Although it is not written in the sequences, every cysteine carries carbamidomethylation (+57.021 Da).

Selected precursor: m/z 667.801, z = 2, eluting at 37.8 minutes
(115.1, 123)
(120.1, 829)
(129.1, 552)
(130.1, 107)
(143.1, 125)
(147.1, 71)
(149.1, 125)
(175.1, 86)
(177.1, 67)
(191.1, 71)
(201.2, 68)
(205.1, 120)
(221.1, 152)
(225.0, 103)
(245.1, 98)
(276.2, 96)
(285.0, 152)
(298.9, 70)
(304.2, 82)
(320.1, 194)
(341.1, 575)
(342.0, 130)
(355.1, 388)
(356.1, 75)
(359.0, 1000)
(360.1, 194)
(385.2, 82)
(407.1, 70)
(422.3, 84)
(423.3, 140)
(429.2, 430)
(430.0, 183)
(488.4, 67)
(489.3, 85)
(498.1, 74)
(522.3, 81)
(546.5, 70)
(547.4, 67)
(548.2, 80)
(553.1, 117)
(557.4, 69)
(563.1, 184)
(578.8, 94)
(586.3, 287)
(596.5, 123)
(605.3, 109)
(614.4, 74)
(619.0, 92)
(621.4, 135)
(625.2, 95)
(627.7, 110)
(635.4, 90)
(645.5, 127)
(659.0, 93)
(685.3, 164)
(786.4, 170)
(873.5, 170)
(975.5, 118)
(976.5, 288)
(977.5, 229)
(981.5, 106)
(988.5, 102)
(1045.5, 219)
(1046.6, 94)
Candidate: AAFGDSTVYM[+15.9949]EK
P(correct): 99%
Theoretical neutral mass: 1333.5860 Da | Matched intensity: 30% | Observed mass: 1333.587 Da | Order not fixed by the main ion series: none
Labelled peaks:
115.1  a2
120.1  immonium F
129.1  y1-H2O
143.1  b2
147.1  y1
276.2  y2
423.3  y3
586.3  y4
659.0  p-H2O 2+
685.3  y5
786.4  y6
873.5  y7
988.5  y8
1045.5  y9
1046.6  y9 13C

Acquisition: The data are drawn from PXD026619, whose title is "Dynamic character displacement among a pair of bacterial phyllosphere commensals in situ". Species in the dataset: Rhizobium sp. Leaf68 and Sphingomonas sp. Leaf257. Protein digestion was performed with trypsin. The fragmentation method was HCD, and the measurements were made on Orbitrap Fusion. Low-resolution MS/MS; allow 0.5 m/z on fragment masses.